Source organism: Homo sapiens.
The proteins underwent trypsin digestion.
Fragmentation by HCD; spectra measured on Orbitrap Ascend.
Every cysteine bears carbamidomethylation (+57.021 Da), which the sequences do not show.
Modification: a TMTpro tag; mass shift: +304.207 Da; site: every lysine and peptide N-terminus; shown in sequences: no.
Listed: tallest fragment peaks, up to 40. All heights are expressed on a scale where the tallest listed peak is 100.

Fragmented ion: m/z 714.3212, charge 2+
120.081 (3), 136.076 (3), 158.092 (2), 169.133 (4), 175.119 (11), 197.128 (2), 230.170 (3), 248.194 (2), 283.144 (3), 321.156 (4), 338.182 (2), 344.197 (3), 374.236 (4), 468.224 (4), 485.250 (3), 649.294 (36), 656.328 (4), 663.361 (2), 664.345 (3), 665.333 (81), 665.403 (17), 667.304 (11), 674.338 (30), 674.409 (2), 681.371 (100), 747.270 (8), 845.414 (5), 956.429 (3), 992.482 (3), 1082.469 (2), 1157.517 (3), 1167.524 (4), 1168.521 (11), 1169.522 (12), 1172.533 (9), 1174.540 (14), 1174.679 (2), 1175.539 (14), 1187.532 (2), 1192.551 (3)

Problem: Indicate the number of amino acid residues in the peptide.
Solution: 8 residues in total.

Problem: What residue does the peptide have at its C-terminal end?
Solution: R (arginine).

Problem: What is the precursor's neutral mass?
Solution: 1426.628 Da, which is the difference m/z − 1.00728 multiplied by 2.

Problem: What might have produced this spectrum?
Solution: S(+79.97)CDPVFYR
Conf.: 99%

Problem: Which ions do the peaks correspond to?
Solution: 120.081 = Imm-F, 136.076 = Imm-Y, 158.092 = y1-NH3, 169.133 = int PV-CO, 175.119 = y1, 197.128 = int PV, 321.156 = y2-NH3, 338.182 = y2, 344.197 = int PVF, 468.224 = y3-NH3, 485.250 = y3, 649.294 = b3-H3PO4, 664.345 = y5-NH3, 665.333 = precursor-H3PO4 2+, 681.371 = y5, 747.270 = b3, 845.414 = b5-H3PO4, 956.429 = y7, 992.482 = b6-H3PO4